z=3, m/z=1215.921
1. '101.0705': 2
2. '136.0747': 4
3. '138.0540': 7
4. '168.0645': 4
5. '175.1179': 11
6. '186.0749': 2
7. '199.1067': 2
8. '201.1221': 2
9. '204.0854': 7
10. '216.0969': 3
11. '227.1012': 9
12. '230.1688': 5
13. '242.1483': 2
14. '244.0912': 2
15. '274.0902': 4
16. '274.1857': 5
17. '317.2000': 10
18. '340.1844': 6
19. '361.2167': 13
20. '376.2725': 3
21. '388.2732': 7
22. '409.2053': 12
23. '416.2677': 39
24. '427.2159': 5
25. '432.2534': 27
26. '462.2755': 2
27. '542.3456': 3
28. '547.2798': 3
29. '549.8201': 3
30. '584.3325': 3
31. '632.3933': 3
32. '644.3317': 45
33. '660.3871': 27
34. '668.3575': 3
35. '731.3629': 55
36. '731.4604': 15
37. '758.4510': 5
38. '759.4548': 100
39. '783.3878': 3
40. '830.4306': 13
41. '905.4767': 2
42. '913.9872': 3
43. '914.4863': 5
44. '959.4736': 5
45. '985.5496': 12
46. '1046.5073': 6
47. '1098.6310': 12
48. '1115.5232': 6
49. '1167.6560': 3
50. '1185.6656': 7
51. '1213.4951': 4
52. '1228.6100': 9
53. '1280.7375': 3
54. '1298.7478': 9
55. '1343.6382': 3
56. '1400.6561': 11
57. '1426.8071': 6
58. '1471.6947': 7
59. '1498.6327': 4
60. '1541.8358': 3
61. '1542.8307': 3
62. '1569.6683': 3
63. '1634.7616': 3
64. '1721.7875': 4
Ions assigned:
- 101.0705: Imm-Q
- 136.0747: Imm-Y
- 175.1179: y1
- 199.1067: PE-28 internal
- 201.1221: LS internal
- 216.0969: SQ internal
- 227.1012: PE internal
- 230.1688: cleaved tag
- 242.1483: LQ internal
- 244.0912: AGD internal
- 274.1857: y2
- 317.2000: b1
- 340.1844: PEL internal
- 361.2167: y3
- 388.2732: a2
- 416.2677: b2
- 427.2159: PELS internal
- 432.2534: y4
- 547.2798: y5
- 632.3933: a4
- 644.3317: y6
- 660.3871: b4
- 668.3575: PELSLQ internal
- 731.3629: y7
- 731.4604: a5
- 759.4548: b5
- 830.4306: y8
- 959.4736: y9
- 985.5496: b7
- 1046.5073: y10
- 1098.6310: b8
- 1115.5232: y11-98
- 1167.6560: b9-18
- 1185.6656: b9
- 1213.4951: y11
- 1228.6100: y12-98
- 1280.7375: b10-18
- 1298.7478: b10
- 1343.6382: y13-98
- 1400.6561: y14-98
- 1426.8071: b11
- 1471.6947: y15-98
- 1498.6327: y14
- 1569.6683: y15
- 1634.7616: y16-98
- 1721.7875: y17-98
ID: [TMT6plex]-SVPFVPELSLQNSQASYAGDLS[Phospho]SEVSPDASVR
Posterior probability: 0.95
Modifications: a TMT 6/10/11-plex tag on the N-terminus and phosphorylation on S22; Theoretical neutral mass: 3644.7450 Da; Matched intensity: 88%; Bond coverage: 22 of 31; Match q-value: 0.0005; Residues whose order the peaks leave open: P3-F4, P6-E7, N12-Y17, G19-L21

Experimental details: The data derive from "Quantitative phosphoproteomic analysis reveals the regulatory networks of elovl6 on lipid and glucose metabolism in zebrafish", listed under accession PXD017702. The sample under study is from Danio rerio. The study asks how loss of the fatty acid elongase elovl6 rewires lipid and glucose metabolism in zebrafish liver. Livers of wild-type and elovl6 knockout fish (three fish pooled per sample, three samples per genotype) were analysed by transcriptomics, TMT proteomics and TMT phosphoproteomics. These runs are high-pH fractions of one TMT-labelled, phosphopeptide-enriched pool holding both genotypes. Conditions of this sample: material: liver; extract: IMAC phosphopeptide enrichment; tmt mix: wild type and elovl6 knockout livers. Digestion of the proteins employed trypsin. Measured on Q Exactive Plus (HCD).